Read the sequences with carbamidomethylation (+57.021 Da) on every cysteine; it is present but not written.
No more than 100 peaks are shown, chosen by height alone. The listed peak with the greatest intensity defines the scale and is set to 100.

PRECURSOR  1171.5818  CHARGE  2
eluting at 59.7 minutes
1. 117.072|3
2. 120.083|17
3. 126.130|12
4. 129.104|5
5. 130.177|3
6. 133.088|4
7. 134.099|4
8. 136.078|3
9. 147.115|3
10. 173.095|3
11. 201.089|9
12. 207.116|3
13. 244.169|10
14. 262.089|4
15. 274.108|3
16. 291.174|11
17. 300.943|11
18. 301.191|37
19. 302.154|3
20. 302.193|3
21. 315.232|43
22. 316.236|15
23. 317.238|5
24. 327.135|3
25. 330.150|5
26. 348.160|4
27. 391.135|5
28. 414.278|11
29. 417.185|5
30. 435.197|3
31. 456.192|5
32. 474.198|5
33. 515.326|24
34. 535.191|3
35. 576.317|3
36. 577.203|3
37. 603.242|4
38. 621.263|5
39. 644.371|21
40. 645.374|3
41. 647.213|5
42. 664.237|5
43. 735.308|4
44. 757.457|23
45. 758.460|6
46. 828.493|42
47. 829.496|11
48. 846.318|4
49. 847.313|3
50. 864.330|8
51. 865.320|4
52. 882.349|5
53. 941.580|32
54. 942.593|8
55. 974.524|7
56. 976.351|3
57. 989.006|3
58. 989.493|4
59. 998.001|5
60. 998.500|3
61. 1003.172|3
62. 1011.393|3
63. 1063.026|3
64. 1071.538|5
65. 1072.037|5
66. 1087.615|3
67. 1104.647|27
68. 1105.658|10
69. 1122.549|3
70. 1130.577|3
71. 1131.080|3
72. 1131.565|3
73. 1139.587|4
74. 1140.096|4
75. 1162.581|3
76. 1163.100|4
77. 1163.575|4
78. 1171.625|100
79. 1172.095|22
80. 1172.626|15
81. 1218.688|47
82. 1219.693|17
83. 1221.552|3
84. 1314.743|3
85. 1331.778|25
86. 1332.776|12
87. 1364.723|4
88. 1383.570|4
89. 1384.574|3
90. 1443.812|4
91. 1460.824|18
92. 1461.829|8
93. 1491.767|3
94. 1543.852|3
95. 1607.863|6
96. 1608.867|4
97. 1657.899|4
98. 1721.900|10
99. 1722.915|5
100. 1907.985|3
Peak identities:
y1: 147.115
y2: 244.169
y3: 301.191
y4: 414.278
y5: 515.326
y6: 644.371
y7: 757.457
y8: 828.493
y9: 941.580
y10: 1104.647
y11: 1218.688
y12: 1331.778
y13: 1460.824
y14: 1607.863
y15: 1721.900
y17: 1907.985
y18(2+): 998.001
y19(2+): 1071.538
b2: 201.089
b3: 348.160
b4: 435.197
b6: 621.263
b7: 735.308
b8: 882.349
b9: 1011.393
y1-18: 129.104
y10-17: 1087.615
y12-17: 1314.743
y14-64: 1543.852
y15-64: 1657.899
y18-18(2+): 989.006
y18-17(2+): 989.493
y19-17(2+): 1063.026
b3-18: 330.150
b4-18: 417.185
b6-18: 603.242
b8-18: 864.330
b8-17: 865.320
b12-18: 1383.570
a2: 173.095
prec-64(2+): 1139.587
prec-18(2+): 1162.581
int(NM[Oxidation]): 262.089
int(SGE): 274.108
int(ENM[Oxidation]): 391.135
immonium F: 120.083
immonium Y: 136.078
y3 iso1: 302.193
y6 iso1: 645.374
y7 iso1: 758.460
y8 iso1: 829.496
y18(2+) iso1: 998.500
y19(2+) iso1: 1072.037
y10 iso1: 1105.658
prec-64(2+) iso1: 1140.096
y11 iso1: 1219.693
y12 iso1: 1332.776
b12-18 iso1: 1384.574
y13 iso1: 1461.829
y14 iso1: 1608.867
y15 iso1: 1722.915
Top hit: EAFSGENM[Oxidation]ELNYLALETLGPK
Assignment confidence: 0.99
Formula: C103H160N24O36S
Error: +14.6 ppm
Bond coverage: 18 of 20
Protein's organism: Carnobacterium maltaromaticum
Observed mass: 2341.149 Da
Order not fixed by the main ion series: E1-A2, G5-E6

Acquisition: Proteins were subjected to digestion with trypsin. These are HCD spectra acquired on Q Exactive HF-X.